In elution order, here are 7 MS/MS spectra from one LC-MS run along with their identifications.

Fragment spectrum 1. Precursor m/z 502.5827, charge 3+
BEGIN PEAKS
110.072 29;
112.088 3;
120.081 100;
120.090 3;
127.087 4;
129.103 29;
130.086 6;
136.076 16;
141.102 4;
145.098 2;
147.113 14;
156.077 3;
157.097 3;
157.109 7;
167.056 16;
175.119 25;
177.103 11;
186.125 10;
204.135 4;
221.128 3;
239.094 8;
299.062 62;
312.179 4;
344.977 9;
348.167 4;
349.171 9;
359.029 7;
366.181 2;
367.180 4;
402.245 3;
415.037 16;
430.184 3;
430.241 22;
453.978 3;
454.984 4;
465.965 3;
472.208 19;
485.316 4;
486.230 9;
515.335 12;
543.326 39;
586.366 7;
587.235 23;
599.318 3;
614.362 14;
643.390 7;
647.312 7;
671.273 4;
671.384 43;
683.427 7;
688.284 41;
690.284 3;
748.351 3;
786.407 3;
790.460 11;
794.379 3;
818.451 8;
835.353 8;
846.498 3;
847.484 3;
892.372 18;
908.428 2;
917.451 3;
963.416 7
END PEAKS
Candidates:
1) RVSSLAGFTDC(+57.02)HR (secure)
Assigned peaks: 110.072 = immonium H; 112.088 = immonium R-NH3; 120.081 = immonium F; 157.109 = y1-H2O; 175.119 = y1; 312.179 = y2; 402.245 = a4; 430.241 = b4; 472.208 = y3; 543.326 = b5; 586.366 = a6; 587.235 = y4; 614.362 = b6; 643.390 = a7; 671.384 = b7; 688.284 = y5; 790.460 = a8; 818.451 = b8; 835.353 = y6; 892.372 = y7; 963.416 = y8

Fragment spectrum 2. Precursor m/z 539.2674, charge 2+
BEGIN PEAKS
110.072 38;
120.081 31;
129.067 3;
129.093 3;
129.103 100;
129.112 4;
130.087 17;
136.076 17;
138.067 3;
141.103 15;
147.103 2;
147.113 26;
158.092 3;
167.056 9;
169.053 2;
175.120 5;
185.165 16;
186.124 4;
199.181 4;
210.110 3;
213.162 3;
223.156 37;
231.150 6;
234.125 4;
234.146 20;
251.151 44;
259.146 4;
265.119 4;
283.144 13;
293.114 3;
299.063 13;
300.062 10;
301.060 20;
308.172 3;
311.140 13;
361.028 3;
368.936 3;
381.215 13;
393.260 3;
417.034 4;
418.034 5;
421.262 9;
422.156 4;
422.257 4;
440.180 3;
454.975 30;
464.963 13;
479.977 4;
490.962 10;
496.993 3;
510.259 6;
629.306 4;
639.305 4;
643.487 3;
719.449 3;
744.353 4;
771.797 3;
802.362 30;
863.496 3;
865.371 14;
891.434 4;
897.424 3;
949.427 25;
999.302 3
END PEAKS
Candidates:
1) KFYEQ(+0.98)FSK (secure)
Assigned peaks: 120.081 = immonium F; 129.103 = y1-H2O; 130.087 = y1-NH3; 136.076 = immonium Y; 147.113 = y1; 234.146 = y2; 259.146 = b2-NH3; 381.215 = y3; 422.156 = internal YEQ(+0.98); 440.180 = internal FYE; 510.259 = y4; 639.305 = y5; 802.362 = y6; 949.427 = y7

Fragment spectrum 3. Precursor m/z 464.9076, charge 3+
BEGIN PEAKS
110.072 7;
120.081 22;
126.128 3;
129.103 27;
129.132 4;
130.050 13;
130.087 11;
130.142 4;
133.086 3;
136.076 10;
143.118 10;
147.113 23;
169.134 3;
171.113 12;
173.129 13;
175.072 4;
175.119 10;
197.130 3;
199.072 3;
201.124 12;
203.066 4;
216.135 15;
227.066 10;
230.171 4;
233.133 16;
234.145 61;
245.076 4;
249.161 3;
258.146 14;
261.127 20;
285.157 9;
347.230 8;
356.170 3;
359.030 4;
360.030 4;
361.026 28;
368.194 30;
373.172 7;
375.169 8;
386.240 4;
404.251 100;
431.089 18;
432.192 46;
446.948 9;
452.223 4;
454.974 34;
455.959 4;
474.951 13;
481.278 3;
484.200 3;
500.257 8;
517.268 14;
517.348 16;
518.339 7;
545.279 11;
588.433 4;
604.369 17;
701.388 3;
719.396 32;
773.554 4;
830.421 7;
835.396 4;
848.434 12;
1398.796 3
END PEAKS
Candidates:
1) M(+15.99)LNGLEDSIGLSK (secure)
Assigned peaks: 129.103 = y1-H2O; 130.087 = y1-NH3; 143.118 = internal GL-CO; 147.113 = y1; 171.113 = internal GL; 173.129 = internal SI-CO; 175.072 = internal DS-CO; 197.130 = b2-CH4SO; 201.124 = internal SI; 203.066 = internal DS; 216.135 = y2-H2O; 227.066 = internal ED-H2O; 233.133 = a2; 234.145 = y2; 245.076 = internal ED; 258.146 = internal SIG; 261.127 = b2; 285.157 = internal LNG; 347.230 = y3; 368.194 = b4-CH4SO; 373.172 = internal DSIG; 375.169 = b3; 386.240 = y4-H2O; 404.251 = y4; 432.192 = b4; 481.278 = b5-CH4SO; 545.279 = b5; 604.369 = y6; 701.388 = y7-H2O; 719.396 = y7; 830.421 = y8-H2O; 848.434 = y8

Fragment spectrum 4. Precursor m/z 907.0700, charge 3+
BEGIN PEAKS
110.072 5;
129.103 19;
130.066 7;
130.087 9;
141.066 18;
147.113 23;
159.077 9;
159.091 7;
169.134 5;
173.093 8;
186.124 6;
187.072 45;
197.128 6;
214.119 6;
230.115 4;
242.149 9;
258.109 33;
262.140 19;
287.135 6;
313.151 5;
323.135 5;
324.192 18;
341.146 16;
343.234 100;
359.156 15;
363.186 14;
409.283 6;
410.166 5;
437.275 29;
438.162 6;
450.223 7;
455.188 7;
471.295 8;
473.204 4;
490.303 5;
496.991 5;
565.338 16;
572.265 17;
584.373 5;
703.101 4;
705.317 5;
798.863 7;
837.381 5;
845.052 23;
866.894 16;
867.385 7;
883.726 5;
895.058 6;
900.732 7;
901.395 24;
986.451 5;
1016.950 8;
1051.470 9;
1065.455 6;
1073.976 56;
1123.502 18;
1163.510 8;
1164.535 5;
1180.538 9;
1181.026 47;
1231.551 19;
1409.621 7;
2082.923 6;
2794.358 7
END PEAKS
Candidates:
1) ADATNVNNWHWTERDASNWSTDK as its M+1 isotope (probable)
Assigned peaks: 110.072 = immonium H; 129.103 = y1-H2O; 130.087 = y1-NH3; 147.113 = y1; 159.077 = a2; 159.091 = immonium W; 173.093 = y3-H2O++; 186.124 = internal NV-CO; 187.072 = b2; 214.119 = internal NV; 230.115 = a3; 258.109 = b3; 262.140 = y2; 287.135 = internal ATN; 341.146 = b4-H2O; 359.156 = b4; 363.186 = y3; 450.223 = y4; 455.188 = b5-H2O; 473.204 = b5; 572.265 = b6; 705.317 = y12++; 837.381 = y7; 866.894 = y14++; 900.732 = p-H2O+++; 986.451 = b9; 1016.950 = y16++; 1065.455 = y17-NH3++; 1073.976 = y17++; 1123.502 = b10; 1180.538 = y19++; 1409.621 = y12; 2082.923 = b18

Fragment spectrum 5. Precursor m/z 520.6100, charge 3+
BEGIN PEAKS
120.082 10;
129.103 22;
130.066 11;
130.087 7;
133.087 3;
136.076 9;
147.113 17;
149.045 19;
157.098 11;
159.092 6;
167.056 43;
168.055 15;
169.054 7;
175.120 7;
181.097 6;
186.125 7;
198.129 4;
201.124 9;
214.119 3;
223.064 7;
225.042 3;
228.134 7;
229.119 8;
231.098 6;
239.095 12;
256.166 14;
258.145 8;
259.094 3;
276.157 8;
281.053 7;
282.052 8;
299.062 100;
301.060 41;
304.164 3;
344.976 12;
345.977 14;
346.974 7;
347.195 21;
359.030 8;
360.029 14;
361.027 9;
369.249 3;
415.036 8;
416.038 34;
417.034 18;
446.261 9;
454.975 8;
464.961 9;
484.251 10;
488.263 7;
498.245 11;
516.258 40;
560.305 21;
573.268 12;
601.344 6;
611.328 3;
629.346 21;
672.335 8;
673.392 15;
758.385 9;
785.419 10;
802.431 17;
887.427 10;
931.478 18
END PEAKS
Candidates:
1) KGGSWIQ(+0.98)EINVAEK (secure)
Assigned peaks: 129.103 = y1-H2O; 130.087 = y1-NH3; 147.113 = y1; 159.092 = immonium W; 186.125 = b2; 258.145 = y2-H2O; 276.157 = y2; 347.195 = y3; 446.261 = y4; 488.263 = a5; 498.245 = b5-H2O; 516.258 = b5; 560.305 = y5; 601.344 = a6; 611.328 = b6-H2O; 629.346 = b6; 673.392 = y6; 758.385 = b7; 802.431 = y7; 887.427 = b8; 931.478 = y8

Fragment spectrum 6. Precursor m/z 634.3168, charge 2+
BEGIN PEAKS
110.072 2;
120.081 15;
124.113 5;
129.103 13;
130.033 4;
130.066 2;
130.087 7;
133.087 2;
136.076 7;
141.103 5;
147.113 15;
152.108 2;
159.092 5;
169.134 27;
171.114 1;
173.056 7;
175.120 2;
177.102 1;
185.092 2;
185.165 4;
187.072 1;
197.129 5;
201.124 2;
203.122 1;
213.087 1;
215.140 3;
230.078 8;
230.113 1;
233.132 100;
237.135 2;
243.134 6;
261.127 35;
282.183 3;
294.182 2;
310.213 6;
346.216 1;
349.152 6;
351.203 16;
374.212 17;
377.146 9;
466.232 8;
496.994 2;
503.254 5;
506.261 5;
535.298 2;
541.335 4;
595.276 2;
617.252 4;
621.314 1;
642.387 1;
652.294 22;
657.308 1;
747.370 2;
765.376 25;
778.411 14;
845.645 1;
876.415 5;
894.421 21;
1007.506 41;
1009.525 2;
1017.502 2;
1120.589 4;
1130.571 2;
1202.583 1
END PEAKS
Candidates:
1) M(+15.99)ILELGEDGFK (secure)
Assigned peaks: 120.081 = immonium F; 129.103 = y1-H2O; 130.087 = y1-NH3; 147.113 = y1; 171.114 = internal LG; 173.056 = internal DG; 187.072 = internal GE; 197.129 = b2-CH4SO; 215.140 = internal LE-CO; 233.132 = a2; 243.134 = internal LE; 261.127 = b2; 294.182 = y2; 310.213 = b3-CH4SO; 346.216 = a3; 351.203 = y3; 374.212 = b3; 466.232 = y4; 503.254 = b4; 595.276 = y5; 652.294 = y6; 747.370 = y7-H2O; 765.376 = y7; 876.415 = y8-H2O; 894.421 = y8; 1007.506 = y9; 1120.589 = y10

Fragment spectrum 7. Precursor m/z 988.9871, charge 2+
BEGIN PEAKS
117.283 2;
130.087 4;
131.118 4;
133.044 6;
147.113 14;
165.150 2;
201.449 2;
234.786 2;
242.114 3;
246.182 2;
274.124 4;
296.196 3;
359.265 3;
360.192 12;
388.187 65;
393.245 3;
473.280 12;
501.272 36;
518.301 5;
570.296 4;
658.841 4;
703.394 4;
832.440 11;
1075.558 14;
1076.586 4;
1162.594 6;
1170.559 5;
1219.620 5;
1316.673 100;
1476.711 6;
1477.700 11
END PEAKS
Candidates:
1) (-17.03)-QYLLC(+57.02)PGSSGVENTELVK (secure)
Assigned peaks: 130.087 = y1-NH3; 133.044 = immonium C(cam); 147.113 = y1; 242.114 = internal PGS; 246.182 = y2; 274.124 = internal LC(+57.02); 359.265 = y3; 360.192 = a3; 388.187 = b3; 473.280 = a4; 501.272 = b4; 658.841 = y13++; 703.394 = y6; 832.440 = y7; 1075.558 = y10; 1162.594 = y11; 1219.620 = y12; 1316.673 = y13; 1476.711 = y14

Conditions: The biological material was derived from Homo sapiens. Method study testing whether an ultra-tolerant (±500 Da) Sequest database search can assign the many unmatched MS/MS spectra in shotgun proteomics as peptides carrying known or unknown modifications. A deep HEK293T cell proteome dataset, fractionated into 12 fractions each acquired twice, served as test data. Sample conditions: strain: HEK293T; material: cells; method: Q Exactive, data-dependent MS/MS. Protease: trypsin. MS2 fragmentation method: HCD.